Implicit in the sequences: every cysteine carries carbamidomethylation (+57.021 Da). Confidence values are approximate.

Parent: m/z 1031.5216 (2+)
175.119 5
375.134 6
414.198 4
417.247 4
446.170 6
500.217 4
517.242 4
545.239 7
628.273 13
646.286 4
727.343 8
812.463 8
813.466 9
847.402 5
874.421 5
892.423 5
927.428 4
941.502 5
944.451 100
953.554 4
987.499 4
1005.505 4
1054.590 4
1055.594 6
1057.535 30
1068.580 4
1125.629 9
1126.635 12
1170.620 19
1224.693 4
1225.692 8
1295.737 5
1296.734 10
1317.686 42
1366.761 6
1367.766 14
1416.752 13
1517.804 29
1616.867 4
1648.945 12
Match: MGADAVTVFILPPSMDELR - very high, 99%
Modifications: none | Formula: C91H148N22O28S2 | Error: +0.6 ppm | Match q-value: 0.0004 | From protein: Guanylate kinase (gmk, A0ABX6EJW6) | Observed mass: 2061.029 Da | Order not fixed by the main ion series: M1-D4, P13-D16, E17-L18
Assignments: 175.119: y1; 375.134: b4; 417.247: y3; 446.170: b5; 517.242: a6; 545.239: b6; 628.273: b7-H2O; 646.286: b7; 727.343: b8-H2O; 847.402: y7; 874.421: b9-H2O; 892.423: b9; 927.428: y8-NH3; 944.451: y8; 987.499: b10-H2O; 1005.505: b10; 1057.535: y9; 1170.620: y10; 1317.686: y11; 1416.752: y12; 1517.804: y13; 1616.867: y14

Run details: Source organism: Methylocystis hydrogenophila. The sample: strain: SC2; material: cells. Digested with trypsin. The data come from Q Exactive.